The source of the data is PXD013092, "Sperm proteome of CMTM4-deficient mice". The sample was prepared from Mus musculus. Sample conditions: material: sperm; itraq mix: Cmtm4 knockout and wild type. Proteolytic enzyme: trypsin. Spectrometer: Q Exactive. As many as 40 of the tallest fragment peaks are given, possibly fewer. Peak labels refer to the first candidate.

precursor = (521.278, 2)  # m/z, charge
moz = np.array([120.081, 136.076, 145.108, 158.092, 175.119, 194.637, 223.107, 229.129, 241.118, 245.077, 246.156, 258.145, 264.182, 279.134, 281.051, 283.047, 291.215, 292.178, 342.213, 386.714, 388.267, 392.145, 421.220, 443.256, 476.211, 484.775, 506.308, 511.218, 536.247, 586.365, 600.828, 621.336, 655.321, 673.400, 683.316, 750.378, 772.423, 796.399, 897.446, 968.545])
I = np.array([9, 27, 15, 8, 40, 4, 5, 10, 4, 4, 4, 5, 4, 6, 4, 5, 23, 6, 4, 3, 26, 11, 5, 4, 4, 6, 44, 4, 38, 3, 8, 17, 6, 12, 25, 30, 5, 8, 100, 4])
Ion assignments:
| m/z | ion |
|---|---|
| 120.08 | imm F |
| 145.11 | tag ion |
| 158.09 | y(1)-17 |
| 175.12 | y(1) |
| 229.13 | y(2)-17 |
| 245.08 | int ED |
| 246.16 | y(2) |
| 264.18 | a(1) |
| 292.18 | b(1) |
| 342.21 | y(3)-17 |
| 392.15 | int EDF |
| 421.22 | b(2) |
| 506.31 | y(4) |
| 536.25 | b(3) |
| 621.34 | y(5) |
| 655.32 | a(4) |
| 683.32 | b(4) |
| 750.38 | y(6) |
| 796.40 | b(5) |
Candidate: (itraq4)-FEDFLAR
Certainty: 0.99
Chemical formula: C46[13C]3H72N11[15N]O13; Monoisotopic mass: 1040.5413 Da; Share of listed intensity explained: 52%; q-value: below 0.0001; Source protein: 2-oxoglutarate dehydrogenase-like, mitochondrial (Ogdhl, E9Q7L0); Protein positions: 270-276; Species: Mus musculus